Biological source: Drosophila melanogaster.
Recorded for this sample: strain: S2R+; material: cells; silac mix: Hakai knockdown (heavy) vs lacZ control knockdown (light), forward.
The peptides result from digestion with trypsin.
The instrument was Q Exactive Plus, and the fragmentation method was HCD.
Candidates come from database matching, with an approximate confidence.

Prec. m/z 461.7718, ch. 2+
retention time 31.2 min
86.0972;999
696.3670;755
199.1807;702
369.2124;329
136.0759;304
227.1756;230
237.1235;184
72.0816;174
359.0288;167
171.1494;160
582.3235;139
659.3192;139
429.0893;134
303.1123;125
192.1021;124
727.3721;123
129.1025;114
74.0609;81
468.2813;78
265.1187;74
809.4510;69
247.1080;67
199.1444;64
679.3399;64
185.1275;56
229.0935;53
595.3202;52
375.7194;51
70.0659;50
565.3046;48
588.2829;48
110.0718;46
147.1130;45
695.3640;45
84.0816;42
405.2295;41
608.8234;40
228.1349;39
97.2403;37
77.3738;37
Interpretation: IINNVPSR[Label:13C(6)15N(4)]
ID confidence: firm
Next best: n/a
PTMs: a heavy SILAC label on R8
Formula: C33[13C]6H69N9[15N]4O12
Error: +2.1 ppm
Cleavages seen: 6 of 7
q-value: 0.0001
Taxon: Drosophila melanogaster
Residues the ladder does not order: P6-S7
Fragment annotation: 185.1275 y1, 369.2124 y3, 468.2813 y4, 582.3235 y5, 696.3670 y6, 809.4510 y7, 405.2295 y7^2+, 227.1756 b2, 679.3399 y6-17, 199.1807 a2, 228.1349 IN internal, 229.0935 NN internal, 70.0659 imm(P), 72.0816 imm(V), 86.0972 imm(L/I)